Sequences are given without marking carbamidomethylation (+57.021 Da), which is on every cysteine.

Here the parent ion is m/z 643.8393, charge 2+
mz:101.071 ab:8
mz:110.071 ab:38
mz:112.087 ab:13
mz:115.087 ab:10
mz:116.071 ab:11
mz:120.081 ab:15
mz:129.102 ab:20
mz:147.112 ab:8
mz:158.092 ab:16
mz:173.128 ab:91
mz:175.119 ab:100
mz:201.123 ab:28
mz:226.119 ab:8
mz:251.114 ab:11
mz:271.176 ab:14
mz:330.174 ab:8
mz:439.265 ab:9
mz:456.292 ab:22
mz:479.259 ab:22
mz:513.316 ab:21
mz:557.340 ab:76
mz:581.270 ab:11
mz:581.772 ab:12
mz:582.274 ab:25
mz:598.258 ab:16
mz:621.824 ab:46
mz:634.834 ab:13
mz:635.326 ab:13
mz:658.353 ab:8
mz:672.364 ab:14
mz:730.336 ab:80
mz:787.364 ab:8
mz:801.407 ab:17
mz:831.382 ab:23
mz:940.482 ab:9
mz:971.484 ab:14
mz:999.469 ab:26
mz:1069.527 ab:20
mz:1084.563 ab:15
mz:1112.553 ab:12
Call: TVEREDTPAIR
Confidence in the match: very strong
Elemental formula: C53H91N17O20
Monoisotopic mass: 1285.6626 Da
Precursor error: +1.1 ppm
Matched intensity: 69%
Backbone bonds with an ion: 8 of 10
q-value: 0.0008
Residues the ladder does not order: T1-V2, P8-A9
Matched peaks:
m/z 112.087: immonium R-NH3
m/z 158.092: y1-NH3
m/z 173.128: a2
m/z 175.119: y1
m/z 201.123: b2
m/z 271.176: y2-NH3
m/z 439.265: y4-NH3
m/z 456.292: y4
m/z 479.259: y8²⁺
m/z 557.340: y5
m/z 634.834: precursor-H2O²⁺
m/z 635.326: precursor-NH3²⁺
m/z 672.364: y6
m/z 730.336: b6
m/z 801.407: y7
m/z 831.382: b7
m/z 940.482: y8-NH3
m/z 971.484: a9
m/z 999.469: b9
m/z 1069.527: y9-NH3
m/z 1084.563: a10
m/z 1112.553: b10

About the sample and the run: enzyme=trypsin. Fragmented using HCD.